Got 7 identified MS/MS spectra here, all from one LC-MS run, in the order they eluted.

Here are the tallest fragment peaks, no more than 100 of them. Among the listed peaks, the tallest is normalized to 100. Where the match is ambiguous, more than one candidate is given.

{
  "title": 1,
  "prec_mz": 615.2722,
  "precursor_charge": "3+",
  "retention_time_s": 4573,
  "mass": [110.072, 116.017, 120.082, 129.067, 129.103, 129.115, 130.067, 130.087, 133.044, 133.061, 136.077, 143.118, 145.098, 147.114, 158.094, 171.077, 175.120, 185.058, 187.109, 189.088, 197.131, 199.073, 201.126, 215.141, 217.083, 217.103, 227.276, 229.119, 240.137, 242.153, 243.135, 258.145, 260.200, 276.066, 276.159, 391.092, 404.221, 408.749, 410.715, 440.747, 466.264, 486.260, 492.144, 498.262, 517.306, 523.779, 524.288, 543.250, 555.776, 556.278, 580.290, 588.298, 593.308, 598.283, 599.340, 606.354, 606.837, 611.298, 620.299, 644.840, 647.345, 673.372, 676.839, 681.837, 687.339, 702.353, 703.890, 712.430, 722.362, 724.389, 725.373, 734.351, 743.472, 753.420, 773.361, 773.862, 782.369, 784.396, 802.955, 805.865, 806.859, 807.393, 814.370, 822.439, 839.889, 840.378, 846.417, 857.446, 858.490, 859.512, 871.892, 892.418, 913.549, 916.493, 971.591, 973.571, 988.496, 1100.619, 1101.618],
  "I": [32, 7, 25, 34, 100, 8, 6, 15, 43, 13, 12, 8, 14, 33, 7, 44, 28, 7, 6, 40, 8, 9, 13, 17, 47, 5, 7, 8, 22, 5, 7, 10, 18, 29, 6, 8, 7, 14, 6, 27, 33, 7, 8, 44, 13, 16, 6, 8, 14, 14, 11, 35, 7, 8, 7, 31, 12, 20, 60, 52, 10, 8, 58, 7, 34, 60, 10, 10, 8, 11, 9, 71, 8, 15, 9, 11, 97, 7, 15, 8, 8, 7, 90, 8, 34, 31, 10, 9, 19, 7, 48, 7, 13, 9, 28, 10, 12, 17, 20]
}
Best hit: TDC(+57.02)DIEDDRLAAM(+15.99)FR
Confidence in the match: secure
Modified residues: carbamidomethylation on C3 and oxidation on M13 | Precursor mass error: +3.9 ppm | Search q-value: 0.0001
Annotated peaks: 120.082 -> immonium F, 129.115 -> immonium R, 133.044 -> immonium C(cam), 158.094 -> y1-NH3, 175.120 -> y1, 189.088 -> a2, 199.073 -> b2-H2O, 217.083 -> b2, 391.092 -> DC(+57.02)D internal, 408.749 -> y7-CH4SO++, 440.747 -> y7++, 466.264 -> y8-CH4SO++, 492.144 -> b4, 498.262 -> y8++, 523.779 -> y9-CH4SO++, 543.250 -> y13+++, 555.776 -> y9++, 556.278 -> y9++ 13C, 588.298 -> y10-CH4SO++, 611.298 -> y5, 620.299 -> y10++, 644.840 -> y11-CH4SO++, 676.839 -> y11++, 702.353 -> y12-CH4SO++, 724.389 -> y6, 734.351 -> y12++, 782.369 -> y13-CH4SO++, 805.865 -> y13-NH3++, 814.370 -> y13++, 839.889 -> y14-CH4SO++, 871.892 -> y14++
Probably mixed in: KELDILLQEK, 2+, precursor 614.86. Ions: 147.114 -> y1, 258.145 -> b2, 276.159 -> y2, 486.260 -> b4, 517.306 -> y4, 599.340 -> b5, 712.430 -> b6, 743.472 -> y6, 971.591 -> y8

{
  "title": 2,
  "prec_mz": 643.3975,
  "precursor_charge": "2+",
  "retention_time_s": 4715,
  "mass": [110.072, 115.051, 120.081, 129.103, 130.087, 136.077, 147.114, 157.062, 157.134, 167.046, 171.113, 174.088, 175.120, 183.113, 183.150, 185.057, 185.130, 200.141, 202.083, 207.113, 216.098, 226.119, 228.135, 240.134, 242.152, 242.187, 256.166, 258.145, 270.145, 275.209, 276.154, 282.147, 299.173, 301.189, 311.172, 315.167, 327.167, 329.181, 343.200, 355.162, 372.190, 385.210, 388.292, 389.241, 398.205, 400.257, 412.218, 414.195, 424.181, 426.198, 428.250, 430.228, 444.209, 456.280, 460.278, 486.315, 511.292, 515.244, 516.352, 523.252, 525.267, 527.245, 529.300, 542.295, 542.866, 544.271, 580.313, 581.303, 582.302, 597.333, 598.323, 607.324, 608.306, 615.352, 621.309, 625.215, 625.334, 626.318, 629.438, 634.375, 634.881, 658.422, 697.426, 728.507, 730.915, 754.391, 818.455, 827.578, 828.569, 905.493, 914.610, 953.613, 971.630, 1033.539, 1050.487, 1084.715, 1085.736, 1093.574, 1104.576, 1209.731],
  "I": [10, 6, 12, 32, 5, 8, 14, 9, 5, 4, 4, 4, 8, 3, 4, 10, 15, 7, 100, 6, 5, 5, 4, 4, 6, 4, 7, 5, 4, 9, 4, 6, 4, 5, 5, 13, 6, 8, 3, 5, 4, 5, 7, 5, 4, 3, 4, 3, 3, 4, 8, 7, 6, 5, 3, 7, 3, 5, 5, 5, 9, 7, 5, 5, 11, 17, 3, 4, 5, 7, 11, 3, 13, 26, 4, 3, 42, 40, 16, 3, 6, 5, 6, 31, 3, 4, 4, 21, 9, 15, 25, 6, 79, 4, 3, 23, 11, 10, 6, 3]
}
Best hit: SNLGSVVLQLKK
Confidence in the match: secure
Modified residues: none | Precursor mass error: +3.0 ppm | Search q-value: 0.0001
Annotated peaks: 129.103 -> y1-H2O, 130.087 -> y1-NH3, 147.114 -> y1, 171.113 -> LG internal, 174.088 -> a2, 185.057 -> b2-NH3, 200.141 -> NL-CO internal, 202.083 -> b2, 228.135 -> NL internal, 240.134 -> LGS-H2O internal, 242.152 -> LQ internal, 242.187 -> LK internal, 258.145 -> LGS internal, 275.209 -> y2, 315.167 -> b3, 343.200 -> GSVV internal, 355.162 -> b4-NH3, 372.190 -> b4, 388.292 -> y3, 486.315 -> y9++, 516.352 -> y4, 542.866 -> y10++, 629.438 -> y5, 634.881 -> precursor-NH3++, 728.507 -> y6, 827.578 -> y7, 914.610 -> y8, 953.613 -> y9-H2O, 971.630 -> y9, 1084.715 -> y10

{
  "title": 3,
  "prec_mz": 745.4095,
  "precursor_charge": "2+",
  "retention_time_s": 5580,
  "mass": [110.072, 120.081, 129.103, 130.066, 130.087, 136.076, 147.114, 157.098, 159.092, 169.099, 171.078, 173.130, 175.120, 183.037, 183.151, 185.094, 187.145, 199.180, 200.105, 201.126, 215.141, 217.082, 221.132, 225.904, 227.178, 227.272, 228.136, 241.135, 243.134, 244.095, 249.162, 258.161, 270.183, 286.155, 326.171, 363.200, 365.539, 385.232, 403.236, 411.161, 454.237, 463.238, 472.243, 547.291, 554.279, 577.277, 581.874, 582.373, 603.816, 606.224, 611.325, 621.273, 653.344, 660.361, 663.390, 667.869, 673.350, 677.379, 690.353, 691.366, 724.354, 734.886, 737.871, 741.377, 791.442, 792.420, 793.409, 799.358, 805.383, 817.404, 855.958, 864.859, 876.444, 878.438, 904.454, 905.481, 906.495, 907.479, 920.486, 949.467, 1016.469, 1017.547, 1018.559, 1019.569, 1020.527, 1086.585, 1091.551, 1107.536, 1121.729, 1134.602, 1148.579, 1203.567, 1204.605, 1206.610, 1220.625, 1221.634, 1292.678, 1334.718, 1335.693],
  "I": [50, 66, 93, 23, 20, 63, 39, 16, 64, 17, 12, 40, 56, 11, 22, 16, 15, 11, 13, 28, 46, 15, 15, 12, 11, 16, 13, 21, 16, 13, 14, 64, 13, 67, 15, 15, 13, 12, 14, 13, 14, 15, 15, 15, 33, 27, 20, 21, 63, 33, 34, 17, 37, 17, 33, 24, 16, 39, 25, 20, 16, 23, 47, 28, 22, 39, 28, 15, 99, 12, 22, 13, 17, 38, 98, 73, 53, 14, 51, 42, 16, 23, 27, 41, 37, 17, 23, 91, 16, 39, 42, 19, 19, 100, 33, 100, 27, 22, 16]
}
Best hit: GVISDILDWKTSR
Confidence in the match: probable
Modified residues: none | Precursor mass error: +7.2 ppm | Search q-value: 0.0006
Annotated peaks: 129.103 -> a2, 157.098 -> b2, 159.092 -> immonium W, 175.120 -> y1, 270.183 -> b3, 363.200 -> y3, 454.237 -> b5-H2O, 472.243 -> b5, 677.379 -> y5, 905.481 -> y7, 1018.559 -> y8, 1220.625 -> y10

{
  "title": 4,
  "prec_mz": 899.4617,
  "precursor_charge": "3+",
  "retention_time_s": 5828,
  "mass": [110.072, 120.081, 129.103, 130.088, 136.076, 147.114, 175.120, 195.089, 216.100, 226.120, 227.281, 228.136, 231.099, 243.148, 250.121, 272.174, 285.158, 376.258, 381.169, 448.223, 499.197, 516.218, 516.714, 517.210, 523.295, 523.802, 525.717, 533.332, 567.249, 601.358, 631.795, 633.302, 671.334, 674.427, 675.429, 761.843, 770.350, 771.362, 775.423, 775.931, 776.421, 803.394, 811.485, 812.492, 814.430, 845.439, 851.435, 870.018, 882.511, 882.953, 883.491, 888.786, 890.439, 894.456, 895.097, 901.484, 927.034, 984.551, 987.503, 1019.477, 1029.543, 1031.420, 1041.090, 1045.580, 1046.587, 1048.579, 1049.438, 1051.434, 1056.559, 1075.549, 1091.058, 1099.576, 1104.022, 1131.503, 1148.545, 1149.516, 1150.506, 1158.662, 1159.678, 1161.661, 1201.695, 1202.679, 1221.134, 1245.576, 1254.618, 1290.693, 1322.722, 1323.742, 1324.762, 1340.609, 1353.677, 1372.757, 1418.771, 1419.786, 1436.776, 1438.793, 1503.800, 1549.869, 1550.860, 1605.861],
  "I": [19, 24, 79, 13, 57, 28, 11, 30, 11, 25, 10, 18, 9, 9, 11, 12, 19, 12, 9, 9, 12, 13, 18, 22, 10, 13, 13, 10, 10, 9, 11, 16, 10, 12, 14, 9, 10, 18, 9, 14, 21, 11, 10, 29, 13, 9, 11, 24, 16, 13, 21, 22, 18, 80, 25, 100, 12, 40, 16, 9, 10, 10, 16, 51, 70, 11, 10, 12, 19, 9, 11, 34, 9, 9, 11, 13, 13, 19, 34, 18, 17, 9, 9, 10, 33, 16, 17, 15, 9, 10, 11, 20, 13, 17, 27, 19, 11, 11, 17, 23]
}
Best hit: EENKSDMNTVLNYIFSHAQVTKK
Confidence in the match: probable
Modified residues: none | Precursor mass error: +13.2 ppm | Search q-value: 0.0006
Annotated peaks: 110.072 -> immonium H, 120.081 -> immonium F, 129.103 -> y1-H2O, 130.088 -> y1-NH3, 136.076 -> immonium Y, 147.114 -> y1, 231.099 -> a2, 376.258 -> y3, 516.218 -> b9-H2O++, 516.714 -> b9-NH3++, 523.295 -> y9++, 674.427 -> y6, 811.485 -> y7, 1031.420 -> b9-H2O, 1045.580 -> y9, 1049.438 -> b9, 1158.662 -> y10, 1418.771 -> y12-NH3, 1419.786 -> y12-NH3 13C

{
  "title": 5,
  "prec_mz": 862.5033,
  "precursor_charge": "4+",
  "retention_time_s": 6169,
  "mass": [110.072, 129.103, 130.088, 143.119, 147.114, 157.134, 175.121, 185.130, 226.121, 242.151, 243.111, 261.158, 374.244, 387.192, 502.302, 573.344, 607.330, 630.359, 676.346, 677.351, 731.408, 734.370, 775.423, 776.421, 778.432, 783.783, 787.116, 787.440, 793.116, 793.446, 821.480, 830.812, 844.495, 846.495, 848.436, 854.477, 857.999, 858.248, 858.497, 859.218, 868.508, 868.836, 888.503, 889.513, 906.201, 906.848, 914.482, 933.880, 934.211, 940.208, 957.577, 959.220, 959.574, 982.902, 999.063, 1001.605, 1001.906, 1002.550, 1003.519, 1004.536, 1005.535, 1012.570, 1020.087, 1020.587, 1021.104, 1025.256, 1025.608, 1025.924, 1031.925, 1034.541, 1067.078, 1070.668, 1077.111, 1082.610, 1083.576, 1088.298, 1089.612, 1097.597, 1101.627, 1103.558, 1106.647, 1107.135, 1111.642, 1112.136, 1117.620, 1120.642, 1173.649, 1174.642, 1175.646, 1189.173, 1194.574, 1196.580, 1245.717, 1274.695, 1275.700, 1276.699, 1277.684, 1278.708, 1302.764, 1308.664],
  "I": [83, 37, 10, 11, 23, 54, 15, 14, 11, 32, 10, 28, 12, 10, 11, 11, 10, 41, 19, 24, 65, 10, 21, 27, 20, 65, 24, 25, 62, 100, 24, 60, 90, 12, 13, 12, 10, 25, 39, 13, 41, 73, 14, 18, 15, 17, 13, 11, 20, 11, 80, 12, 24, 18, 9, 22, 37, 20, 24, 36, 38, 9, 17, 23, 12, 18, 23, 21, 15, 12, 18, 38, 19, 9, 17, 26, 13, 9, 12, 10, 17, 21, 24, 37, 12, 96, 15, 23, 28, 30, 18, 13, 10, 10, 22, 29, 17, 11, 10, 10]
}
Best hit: AIGIGAYLVRLGQRTIQVENSHLILTGAGALNK
Confidence in the match: secure
Modified residues: none | Precursor mass error: +9.3 ppm | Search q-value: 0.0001
Annotated peaks: 110.072 -> immonium H, 129.103 -> y1-H2O, 130.088 -> y1-NH3, 147.114 -> y1, 157.134 -> a2, 185.130 -> b2, 242.151 -> b3, 261.158 -> y2, 374.244 -> y3, 502.302 -> y5, 573.344 -> y6, 630.359 -> y7, 731.408 -> y8, 793.116 -> b22+++, 793.446 -> b22+++ 13C, 830.812 -> b23+++, 844.495 -> y9, 857.999 -> precursor-H2O++++, 858.248 -> precursor-NH3++++, 858.497 -> precursor-NH3++++ 13C, 868.508 -> b24+++, 868.836 -> b24+++ 13C, 906.201 -> b25+++, 957.577 -> y10, 1012.570 -> y28+++, 1020.087 -> b19++, 1020.587 -> b19++ 13C, 1025.256 -> b30+++, 1070.668 -> y11, 1077.111 -> b20++, 1088.298 -> y31+++, 1111.642 -> b21-H2O++, 1112.136 -> b21-NH3++, 1120.642 -> b21++, 1189.173 -> b22++, 1245.717 -> b23++

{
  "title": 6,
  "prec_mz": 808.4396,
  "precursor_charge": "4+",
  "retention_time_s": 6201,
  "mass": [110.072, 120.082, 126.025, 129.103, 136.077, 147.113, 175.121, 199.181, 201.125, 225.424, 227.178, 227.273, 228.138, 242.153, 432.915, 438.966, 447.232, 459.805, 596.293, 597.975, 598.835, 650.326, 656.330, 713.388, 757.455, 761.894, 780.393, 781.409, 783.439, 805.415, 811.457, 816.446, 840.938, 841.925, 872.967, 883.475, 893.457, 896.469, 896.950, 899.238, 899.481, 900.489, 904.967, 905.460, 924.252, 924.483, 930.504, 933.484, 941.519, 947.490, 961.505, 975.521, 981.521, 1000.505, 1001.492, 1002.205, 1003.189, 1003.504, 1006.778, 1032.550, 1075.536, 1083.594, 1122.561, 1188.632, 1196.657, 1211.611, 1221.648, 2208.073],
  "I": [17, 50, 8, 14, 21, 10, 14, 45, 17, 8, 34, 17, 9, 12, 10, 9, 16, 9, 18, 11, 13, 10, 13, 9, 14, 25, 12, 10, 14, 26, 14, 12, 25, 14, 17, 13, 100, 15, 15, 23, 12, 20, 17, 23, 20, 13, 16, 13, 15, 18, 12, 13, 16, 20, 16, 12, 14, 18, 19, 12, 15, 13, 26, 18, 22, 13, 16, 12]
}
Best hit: LLLEDQVKQEILQASGELSHVHIQSM(+15.99)LR
Confidence in the match: probable
Modified residues: oxidation on M26 | Precursor mass error: +5.1 ppm | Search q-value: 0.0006
Annotated peaks: 110.072 -> immonium H, 175.121 -> y1, 199.181 -> a2, 227.178 -> b2, 598.835 -> b10++, 650.326 -> y5, 761.894 -> y13++, 805.415 -> y14++, 811.457 -> b7, 840.938 -> y15++, 872.967 -> y16-CH4SO++, 883.475 -> b16++, 896.469 -> y16-NH3++, 900.489 -> y7, 904.967 -> y16++, 961.505 -> y17++, 981.521 -> y8-H2O, 1002.205 -> y26+++, 1196.657 -> b10

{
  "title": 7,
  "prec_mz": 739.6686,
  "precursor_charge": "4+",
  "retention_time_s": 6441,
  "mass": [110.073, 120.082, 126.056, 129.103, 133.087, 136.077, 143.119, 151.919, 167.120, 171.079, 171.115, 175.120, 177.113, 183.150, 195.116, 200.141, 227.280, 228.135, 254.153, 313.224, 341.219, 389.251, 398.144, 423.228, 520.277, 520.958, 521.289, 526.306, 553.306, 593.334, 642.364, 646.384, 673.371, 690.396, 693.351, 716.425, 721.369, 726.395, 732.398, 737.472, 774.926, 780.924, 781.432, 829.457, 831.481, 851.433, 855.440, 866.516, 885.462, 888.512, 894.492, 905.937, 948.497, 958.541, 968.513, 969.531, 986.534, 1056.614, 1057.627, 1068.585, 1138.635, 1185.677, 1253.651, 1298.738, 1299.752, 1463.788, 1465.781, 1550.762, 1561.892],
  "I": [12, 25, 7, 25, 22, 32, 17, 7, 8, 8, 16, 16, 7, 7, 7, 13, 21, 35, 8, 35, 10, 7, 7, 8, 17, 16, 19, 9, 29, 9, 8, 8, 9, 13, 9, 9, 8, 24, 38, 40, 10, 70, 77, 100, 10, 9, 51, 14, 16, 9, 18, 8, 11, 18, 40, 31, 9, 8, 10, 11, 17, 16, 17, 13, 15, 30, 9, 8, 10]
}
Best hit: LGGIGQFLAKAIEPPPLDAVIEAEHTLR
Confidence in the match: secure
Modified residues: none | Precursor mass error: +7.6 ppm | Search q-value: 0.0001
Annotated peaks: 110.073 -> immonium H, 120.082 -> immonium F, 143.119 -> a2, 167.120 -> PP-CO internal, 171.115 -> b2, 175.120 -> y1, 195.116 -> PP internal, 200.141 -> a3, 228.135 -> b3, 313.224 -> a4, 341.219 -> b4, 389.251 -> y3, 423.228 -> PPLD internal, 520.277 -> PPPLD internal, 520.958 -> y14+++, 521.289 -> y14+++ 13C, 526.306 -> b6, 553.306 -> y15+++, 593.334 -> PPLDAV internal, 673.371 -> b7, 726.395 -> y6, 732.398 -> y13++, 780.924 -> y14++, 781.432 -> y14++ 13C, 829.457 -> y15++, 855.440 -> y7, 885.462 -> y16-NH3++, 968.513 -> y8, 1056.614 -> b11, 1138.635 -> y10, 1253.651 -> y11, 1298.738 -> b13, 1299.752 -> b13 13C, 1463.788 -> y13

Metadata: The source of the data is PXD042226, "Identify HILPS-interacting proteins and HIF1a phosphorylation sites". Species: Homo sapiens. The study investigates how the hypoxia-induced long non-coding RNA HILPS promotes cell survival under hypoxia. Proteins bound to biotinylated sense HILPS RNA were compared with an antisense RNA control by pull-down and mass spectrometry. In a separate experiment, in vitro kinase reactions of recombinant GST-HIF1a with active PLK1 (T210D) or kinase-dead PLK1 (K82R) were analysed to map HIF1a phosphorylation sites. enzyme=trypsin. The spectra come from Q Exactive, and fragmentation was by HCD.